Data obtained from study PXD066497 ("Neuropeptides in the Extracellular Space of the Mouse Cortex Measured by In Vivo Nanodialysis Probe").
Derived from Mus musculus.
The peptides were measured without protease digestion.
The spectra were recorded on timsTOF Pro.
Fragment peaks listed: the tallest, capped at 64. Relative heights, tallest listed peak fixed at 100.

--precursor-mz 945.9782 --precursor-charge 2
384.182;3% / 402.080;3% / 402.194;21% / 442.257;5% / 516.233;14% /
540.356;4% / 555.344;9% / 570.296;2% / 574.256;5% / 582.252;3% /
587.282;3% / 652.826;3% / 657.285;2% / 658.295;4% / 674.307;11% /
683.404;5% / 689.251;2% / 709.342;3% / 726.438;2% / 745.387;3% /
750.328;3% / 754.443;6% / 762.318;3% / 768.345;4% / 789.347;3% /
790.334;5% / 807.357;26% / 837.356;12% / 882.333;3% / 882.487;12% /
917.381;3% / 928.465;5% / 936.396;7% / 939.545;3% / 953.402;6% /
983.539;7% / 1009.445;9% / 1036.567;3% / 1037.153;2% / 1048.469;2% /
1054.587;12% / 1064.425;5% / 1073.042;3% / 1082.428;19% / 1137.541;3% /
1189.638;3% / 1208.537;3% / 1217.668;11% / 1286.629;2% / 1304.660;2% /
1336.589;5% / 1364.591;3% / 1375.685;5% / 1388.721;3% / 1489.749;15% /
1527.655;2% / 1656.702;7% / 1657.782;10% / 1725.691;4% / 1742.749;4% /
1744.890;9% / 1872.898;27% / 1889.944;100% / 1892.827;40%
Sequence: VDKVIQAQTAYSANPASQ - high, 99%
Mods: none; Elemental formula: C81H131N23O29; Calculated monoisotopic mass: 1889.9483 Da; Error: -3.4 ppm; Share of listed intensity explained: 37%; Bond coverage: 12 of 17; From protein: Syntenin-1 (Sdcbp, O08992); Protein's organism: Mus musculus; Neutral mass: 1889.942 Da; Residues whose order the peaks leave open: V1-V4, P15-S17
Annotation: 384.182 (y4-H2O) | 402.194 (y4) | 442.257 (b4) | 516.233 (y5) | 555.344 (b5) | 587.282 (y6) | 652.826 (b12²⁺) | 657.285 (y7-NH3) | 674.307 (y7) | 683.404 (b6) | 726.438 (a7) | 745.387 (b14²⁺) | 754.443 (b7) | 837.356 (y8) | 882.487 (b8) | 983.539 (b9) | 1009.445 (y10) | 1036.567 (b10-H2O) | 1054.587 (b10) | 1189.638 (a11) | 1208.537 (y12) | 1217.668 (b11) | 1304.660 (b12) | 1336.589 (y13) | 1375.685 (b13) | 1489.749 (b14) | 1744.890 (b17)